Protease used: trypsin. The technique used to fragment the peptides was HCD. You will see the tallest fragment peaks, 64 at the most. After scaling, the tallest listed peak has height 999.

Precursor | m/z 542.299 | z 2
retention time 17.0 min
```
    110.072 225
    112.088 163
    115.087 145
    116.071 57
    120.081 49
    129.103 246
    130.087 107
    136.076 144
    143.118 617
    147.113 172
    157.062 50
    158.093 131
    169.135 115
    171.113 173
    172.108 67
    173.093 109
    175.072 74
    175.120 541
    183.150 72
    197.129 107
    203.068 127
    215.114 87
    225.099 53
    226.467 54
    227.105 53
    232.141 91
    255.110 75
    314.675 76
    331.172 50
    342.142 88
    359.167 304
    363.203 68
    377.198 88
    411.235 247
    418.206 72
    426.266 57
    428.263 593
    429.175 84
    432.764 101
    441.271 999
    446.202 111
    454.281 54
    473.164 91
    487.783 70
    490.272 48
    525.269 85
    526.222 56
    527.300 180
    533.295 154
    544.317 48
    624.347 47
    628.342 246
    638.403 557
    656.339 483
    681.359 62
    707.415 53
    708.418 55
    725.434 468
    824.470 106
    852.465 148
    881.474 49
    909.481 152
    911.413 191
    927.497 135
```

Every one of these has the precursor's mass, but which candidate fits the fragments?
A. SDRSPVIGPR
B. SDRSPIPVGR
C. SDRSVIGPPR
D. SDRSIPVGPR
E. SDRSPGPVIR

Final answer: B, SDRSPIPVGR.

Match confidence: almost certain
Ions assigned: 441.27 y8 2+; 428.26 y4; 638.40 y6; 175.12 y1; 656.34 b6; 725.43 y7; 359.17 b3; 411.24 y4-NH3; 628.34 a6; 112.09 imm(R-NH3); 533.30 parent-H2O 2+; 909.48 b9; 852.47 b8; 158.09 y1-NH3; 203.07 b2; 169.14 int. PV-CO; 446.20 b4; 197.13 int. PV; 824.47 a8; 432.76 y8-NH3 2+; 232.14 y2; 377.20 b7 2+; 342.14 b3-NH3; 215.11 y2-NH3; 429.18 b4-NH3; 175.07 a2; 418.21 a4; 526.22 b5-NH3; 454.28 int. RSPI; 707.42 y7-H2O; 331.17 a3; 490.27 y9-NH3 2+